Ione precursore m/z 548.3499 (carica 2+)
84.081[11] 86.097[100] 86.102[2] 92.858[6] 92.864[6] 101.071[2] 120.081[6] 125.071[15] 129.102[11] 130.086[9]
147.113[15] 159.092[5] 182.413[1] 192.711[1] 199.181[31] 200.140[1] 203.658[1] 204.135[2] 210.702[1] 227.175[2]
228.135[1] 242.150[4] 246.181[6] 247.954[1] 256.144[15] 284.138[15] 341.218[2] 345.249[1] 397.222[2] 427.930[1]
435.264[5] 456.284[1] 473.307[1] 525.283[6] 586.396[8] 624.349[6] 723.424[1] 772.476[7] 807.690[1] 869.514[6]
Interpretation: LLPWLQVVK
Certainty: near certain
Molecular formula: C55H90N12O11
Monoisotopic mass: 1094.6852 Da
Precursor error: +0.0 ppm
Intensity explained: 85%
Bond coverage: 7 of 8
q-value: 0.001
Measured neutral mass: 1094.685 Da
Residues whose order the peaks leave open: none
Assignments:
147.113 y1
246.181 y2
345.249 y3
473.307 y4
586.396 y5
772.476 y6
869.514 y7
435.264 y7++
227.175 b2
129.102 y1-H2O
130.086 y1-NH3
456.284 y4-NH3
199.181 a2
200.140 internal QV-CO
228.135 internal QV
242.150 internal LQ
256.144 internal PW-CO
284.138 internal PW
341.218 internal LQV
397.222 internal LPW
525.283 internal PWLQ
624.349 internal PWLQV
84.081 immonium K-NH3
86.097 immonium L/I
101.071 immonium Q
159.092 immonium W

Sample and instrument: Recorded for this sample: organism: bioreactor microbial community (Methylocystis, Pseudoxanthomonas, Meiothermus); treatment: methane with selenate as electron acceptor. Peptides were produced with trypsin as the protease. The peptide ions were fragmented by HCD; the mass spectrometer was Q Exactive Plus.